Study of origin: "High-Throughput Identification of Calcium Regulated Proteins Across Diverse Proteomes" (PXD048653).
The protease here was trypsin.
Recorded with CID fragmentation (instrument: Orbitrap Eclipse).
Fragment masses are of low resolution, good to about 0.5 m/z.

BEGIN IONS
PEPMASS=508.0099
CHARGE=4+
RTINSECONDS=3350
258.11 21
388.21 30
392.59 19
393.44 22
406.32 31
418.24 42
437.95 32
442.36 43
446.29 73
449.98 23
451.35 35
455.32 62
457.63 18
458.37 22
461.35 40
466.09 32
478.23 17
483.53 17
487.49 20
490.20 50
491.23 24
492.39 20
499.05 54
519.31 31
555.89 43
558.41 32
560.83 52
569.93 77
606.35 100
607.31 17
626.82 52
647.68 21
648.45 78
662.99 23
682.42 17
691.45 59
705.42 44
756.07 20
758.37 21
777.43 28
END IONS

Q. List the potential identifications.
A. (+304.21)-TLEEHSHWVW(+31.99)NVR
Estimated confidence: probable, 90%
Competing matches: none found

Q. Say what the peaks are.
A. 388.21 y3, 406.32 b1, 446.29 y6++, 461.35 y10+++, 519.31 b2, 558.41 y8++, 569.93 b7++, 606.35 y4, 607.31 y4 iso1, 626.82 y9++, 648.45 b3, 662.99 b8++, 682.42 y10-H2O++, 691.45 y10++, 705.42 y5, 756.07 y11++, 777.43 b4